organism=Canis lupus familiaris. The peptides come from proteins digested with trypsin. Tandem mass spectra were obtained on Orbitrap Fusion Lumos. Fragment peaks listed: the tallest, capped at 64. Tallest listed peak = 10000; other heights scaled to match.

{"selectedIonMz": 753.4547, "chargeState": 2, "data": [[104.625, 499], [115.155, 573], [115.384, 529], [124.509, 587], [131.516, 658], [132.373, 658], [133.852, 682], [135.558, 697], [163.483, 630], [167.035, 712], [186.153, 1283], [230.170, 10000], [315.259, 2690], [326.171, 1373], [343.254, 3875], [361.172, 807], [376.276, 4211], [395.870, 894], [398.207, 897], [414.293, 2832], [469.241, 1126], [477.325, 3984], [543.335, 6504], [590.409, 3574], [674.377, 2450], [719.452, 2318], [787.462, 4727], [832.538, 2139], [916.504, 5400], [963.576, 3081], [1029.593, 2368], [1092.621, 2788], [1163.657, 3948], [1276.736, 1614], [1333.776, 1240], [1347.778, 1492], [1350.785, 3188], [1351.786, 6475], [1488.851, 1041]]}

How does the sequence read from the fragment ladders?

From precursor m/z 753.4547 and charge 2+, the neutral mass comes to 1504.895 Da.

y series from the C-terminal end, starting value H2O + H+ (19.018):
y1 376.276: +357.258 = K(+229.16)
y2 477.325: +101.049 = T
y3 590.409: +113.084 = L/I
y4 719.452: +129.043 = E
y5 832.538: +113.086 = L/I
y6 963.576: +131.038 = M
y7 1092.621: +129.045 = E
y8 1163.657: +71.036 = A
Between the last y ion and the whole peptide (MH+): 342.25 = L/I with the terminal +229.16

The b series goes from the N-terminus, and its starting value is a proton (1.007):
b1 343.254: +342.247 = L/I with the terminal +229.16
b2 414.293: +71.039 = A
b3 543.335: +129.042 = E
b4 674.377: +131.042 = M
b5 787.462: +113.085 = L/I
b6 916.504: +129.042 = E
b7 1029.593: +113.089 = L/I
Step from the final b ion to the whole peptide (MH+ - H2O): 458.30 = tentatively K(+229.16) + T, order unknown

[TMT6plex]-LAEMLELTK[TMT6plex] is the matched peptide, and its calculated mass is 1504.894 Da. These steps cannot tell L from I.

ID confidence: 0.99
Fragment matches: 230.170 is cleaved tag, 315.259 is a1, 343.254 is b1, 376.276 is y1, 414.293 is b2, 477.325 is y2, 543.335 is b3, 590.409 is y3, 674.377 is b4, 719.452 is y4, 787.462 is b5, 832.538 is y5, 916.504 is b6, 963.576 is y6, 1029.593 is b7, 1092.621 is y7, 1163.657 is y8